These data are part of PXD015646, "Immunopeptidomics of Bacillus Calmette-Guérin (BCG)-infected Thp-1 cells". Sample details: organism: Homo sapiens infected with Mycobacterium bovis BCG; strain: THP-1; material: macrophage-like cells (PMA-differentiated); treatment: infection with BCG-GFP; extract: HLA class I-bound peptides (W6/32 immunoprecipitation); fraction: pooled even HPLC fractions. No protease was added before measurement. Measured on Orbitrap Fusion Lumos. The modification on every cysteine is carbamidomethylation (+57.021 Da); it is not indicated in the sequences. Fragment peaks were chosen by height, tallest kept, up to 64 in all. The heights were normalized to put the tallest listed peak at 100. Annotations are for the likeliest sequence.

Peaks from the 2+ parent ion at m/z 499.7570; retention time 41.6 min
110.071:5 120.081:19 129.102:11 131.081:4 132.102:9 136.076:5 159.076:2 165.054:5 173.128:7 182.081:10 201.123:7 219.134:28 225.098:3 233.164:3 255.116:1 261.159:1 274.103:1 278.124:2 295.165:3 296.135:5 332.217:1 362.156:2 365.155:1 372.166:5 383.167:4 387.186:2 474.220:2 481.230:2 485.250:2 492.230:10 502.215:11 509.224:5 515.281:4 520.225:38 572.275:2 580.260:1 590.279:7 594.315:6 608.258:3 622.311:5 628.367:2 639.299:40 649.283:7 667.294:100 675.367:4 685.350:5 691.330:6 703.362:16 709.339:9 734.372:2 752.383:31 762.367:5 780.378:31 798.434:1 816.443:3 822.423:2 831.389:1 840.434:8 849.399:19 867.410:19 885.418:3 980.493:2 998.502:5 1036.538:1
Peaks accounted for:
* 667.294 = b6
* 639.299 = a6
* 520.225 = b5
* 752.383 = a7
* 780.378 = b7
* 219.134 = y2
* 867.410 = b8
* 849.399 = b8-H2O
* 120.081 = imm(F)
* 502.215 = b5-H2O
* 492.230 = a5
* 132.102 = y1
* 840.434 = y7
* 649.283 = b6-H2O
* 201.123 = y2-H2O
* 509.224 = internal HSHF
* 998.502 = precursor
* 110.071 = imm(H)
* 372.166 = internal SHF
* 762.367 = b7-H2O
* 296.135 = b3
* 131.081 = a2
* 383.167 = b4
* 233.164 = internal FI-CO
* 225.098 = internal HS
* 485.250 = internal SHFI
* 278.124 = b3-H2O
* 362.156 = internal HSH
* 159.076 = b2
* 822.423 = y7-H2O
* 365.155 = b4-H2O
* 332.217 = y3
* 261.159 = internal FI
Proposed peptides: {"SAHSHFISL": "99%"}
Mods: none
Mass error: +1.3 ppm
Intensity explained: 76%
From protein: AT-rich interactive domain-containing protein 2 (ARID2, Q68CP9)
Location: 319-327
Neutral mass: 997.499 Da